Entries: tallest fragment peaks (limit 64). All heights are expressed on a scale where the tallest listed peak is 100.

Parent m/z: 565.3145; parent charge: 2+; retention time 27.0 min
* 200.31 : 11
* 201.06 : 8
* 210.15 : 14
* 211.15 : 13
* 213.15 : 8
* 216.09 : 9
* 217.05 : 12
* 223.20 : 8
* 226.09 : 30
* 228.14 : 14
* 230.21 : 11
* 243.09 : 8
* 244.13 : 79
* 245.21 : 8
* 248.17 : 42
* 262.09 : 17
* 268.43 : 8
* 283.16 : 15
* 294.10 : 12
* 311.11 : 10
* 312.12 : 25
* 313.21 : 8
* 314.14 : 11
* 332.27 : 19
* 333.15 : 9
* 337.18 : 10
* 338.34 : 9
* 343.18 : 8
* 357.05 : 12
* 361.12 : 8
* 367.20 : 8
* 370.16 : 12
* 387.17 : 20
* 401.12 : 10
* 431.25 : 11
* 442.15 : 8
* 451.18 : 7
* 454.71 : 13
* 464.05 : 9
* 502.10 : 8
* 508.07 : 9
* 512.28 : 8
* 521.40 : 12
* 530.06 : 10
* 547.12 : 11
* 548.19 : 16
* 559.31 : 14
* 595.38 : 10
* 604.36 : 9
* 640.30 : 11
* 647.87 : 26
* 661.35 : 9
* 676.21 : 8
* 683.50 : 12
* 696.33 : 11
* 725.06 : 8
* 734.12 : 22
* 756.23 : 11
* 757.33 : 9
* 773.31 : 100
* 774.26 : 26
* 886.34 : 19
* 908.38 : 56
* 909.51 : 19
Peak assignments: y3 at 332.27; y4 at 431.25; y5 at 502.10; y7 at 676.21; y8 at 773.31; y8 2+ at 387.17; y9 at 886.34; b3 at 244.13; b4 at 357.05; y3-H2O at 314.14; b3-H2O at 226.09; a3 at 216.09; y8 iso1 at 774.26
Possible peptides:
1. SGVIPSSAVGQK	firm, 99%
Elemental formula: C48H84N14O17
Theoretical neutral mass: 1128.6139 Da
Cleavages seen: 6 of 11
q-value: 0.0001
From protein: Regulatory protein RapC (rapC, P94415)
Observed mass: 1128.614 Da

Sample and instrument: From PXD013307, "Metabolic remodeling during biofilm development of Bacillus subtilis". Species: Bacillus subtilis subsp. subtilis NCIB 3610 = ATCC 6051 = DSM 10. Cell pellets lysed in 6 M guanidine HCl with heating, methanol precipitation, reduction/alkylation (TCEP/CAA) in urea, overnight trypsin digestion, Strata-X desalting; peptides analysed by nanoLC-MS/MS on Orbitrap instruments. Sample details: strain: NCIB 3610; material: pellicle biofilm cells; time: 28 h. The proteins underwent trypsin digestion. Fragmentation by HCD. The fragment scans are low resolution (about ±0.5 m/z).